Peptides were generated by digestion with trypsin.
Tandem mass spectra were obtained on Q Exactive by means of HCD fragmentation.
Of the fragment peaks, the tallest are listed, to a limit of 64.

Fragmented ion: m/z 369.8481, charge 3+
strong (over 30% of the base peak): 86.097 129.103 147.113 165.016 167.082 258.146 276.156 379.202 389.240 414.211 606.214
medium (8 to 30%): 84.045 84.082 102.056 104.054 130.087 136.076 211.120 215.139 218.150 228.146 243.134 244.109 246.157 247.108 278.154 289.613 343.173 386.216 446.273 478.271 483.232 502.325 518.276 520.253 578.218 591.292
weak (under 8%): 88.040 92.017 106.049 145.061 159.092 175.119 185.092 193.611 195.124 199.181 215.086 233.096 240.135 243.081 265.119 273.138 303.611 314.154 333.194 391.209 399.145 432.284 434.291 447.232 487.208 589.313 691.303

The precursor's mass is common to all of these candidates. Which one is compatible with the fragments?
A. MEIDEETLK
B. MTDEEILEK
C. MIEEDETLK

Answer: B
Tally of matched b and y ions: 1 for A, 7 for B and 1 for C.

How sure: 0.98
Peak assignments: imm. E-H2O at 84.045, imm. K-NH3 at 84.082, imm. L/I at 86.097, imm. D at 88.040, imm. E at 102.056, imm. M at 104.054, y1-H2O at 129.103, y1-NH3 at 130.087, y1 at 147.113, y3²⁺ at 195.124, b2-H2O at 215.086, b2 at 233.096, y2-H2O at 258.146, y2 at 276.156, y3 at 389.240, int. DEEI at 487.208, y4 at 502.325, a5 at 578.218, b5 at 606.214